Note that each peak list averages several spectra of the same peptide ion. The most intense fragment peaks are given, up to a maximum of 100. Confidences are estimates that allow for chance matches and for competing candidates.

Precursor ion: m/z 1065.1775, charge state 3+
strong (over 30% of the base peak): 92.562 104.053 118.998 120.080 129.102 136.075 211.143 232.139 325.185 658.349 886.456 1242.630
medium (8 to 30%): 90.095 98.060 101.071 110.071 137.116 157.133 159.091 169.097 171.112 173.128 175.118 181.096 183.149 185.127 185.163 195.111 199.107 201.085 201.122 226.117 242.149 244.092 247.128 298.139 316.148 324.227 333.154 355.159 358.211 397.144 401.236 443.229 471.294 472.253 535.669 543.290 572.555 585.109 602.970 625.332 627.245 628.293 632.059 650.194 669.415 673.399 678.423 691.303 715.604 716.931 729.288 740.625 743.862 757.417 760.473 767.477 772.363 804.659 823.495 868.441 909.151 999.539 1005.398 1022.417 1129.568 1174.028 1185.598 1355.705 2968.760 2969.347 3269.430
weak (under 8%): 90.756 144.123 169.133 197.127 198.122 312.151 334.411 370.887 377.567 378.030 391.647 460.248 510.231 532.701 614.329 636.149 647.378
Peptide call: EGNNLYCEVPIN[Deamidated]FAMAALGGEIEVPTLDGR (confidence 90%)
PTMs: deamidation on N12 | Explained intensity: 38% | Bonds covered: 12 of 29 | Protein's organism: Escherichia coli | Order taken from the database: E1-Y6, C7-V9, P10-A17, G20-E21, P25-T26, L27-D28
Marked peaks:
175.118  y1
232.139  y2
460.248  y4
658.349  y6
757.417  y7
886.456  y8
999.539  y9
1185.598  y11
1242.630  y12
1355.705  y13
691.303  b6
1022.417  b9
443.229  y4-17
543.290  y5-18
868.441  y8-18
397.144  b4-18
510.231  b5-18
1005.398  b9-17
242.149  ALG internal
244.092  GGE internal
104.053  imm(M)
120.080  imm(F)
136.075  imm(Y)

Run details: The analysed material came from Escherichia coli. Tandem mass spectra were obtained by HCD.